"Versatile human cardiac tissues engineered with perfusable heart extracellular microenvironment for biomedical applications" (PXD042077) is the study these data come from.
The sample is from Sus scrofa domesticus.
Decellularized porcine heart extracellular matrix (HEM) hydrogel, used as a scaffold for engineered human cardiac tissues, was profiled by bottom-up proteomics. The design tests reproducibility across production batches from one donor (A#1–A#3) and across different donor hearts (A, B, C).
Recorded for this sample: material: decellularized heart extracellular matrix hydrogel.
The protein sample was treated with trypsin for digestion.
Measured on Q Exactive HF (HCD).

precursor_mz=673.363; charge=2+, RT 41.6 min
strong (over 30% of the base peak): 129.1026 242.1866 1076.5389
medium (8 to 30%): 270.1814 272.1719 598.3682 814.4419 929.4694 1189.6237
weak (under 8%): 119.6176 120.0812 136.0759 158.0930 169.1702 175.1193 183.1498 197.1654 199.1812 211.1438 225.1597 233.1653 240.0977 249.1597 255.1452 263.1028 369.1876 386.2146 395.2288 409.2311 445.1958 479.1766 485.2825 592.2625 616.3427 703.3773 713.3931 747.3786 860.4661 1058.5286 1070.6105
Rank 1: [Carbamidomethyl]-VLFDTDLVNPR
ID confidence: 80%
Peak labels:
* 120.0812 = imm. F
* 129.1026 = a1
* 158.0930 = y1-NH3
* 175.1193 = y1
* 242.1866 = a2
* 255.1452 = y2-NH3
* 263.1028 = int. FD
* 270.1814 = b2
* 272.1719 = y2
* 369.1876 = y3-NH3
* 386.2146 = y3
* 445.1958 = int. DTDL
* 479.1766 = int. FDTD
* 485.2825 = y4
* 598.3682 = y5
* 713.3931 = y6
* 814.4419 = y7
* 929.4694 = y8
* 1058.5286 = y9-H2O
* 1076.5389 = y9
* 1189.6237 = y10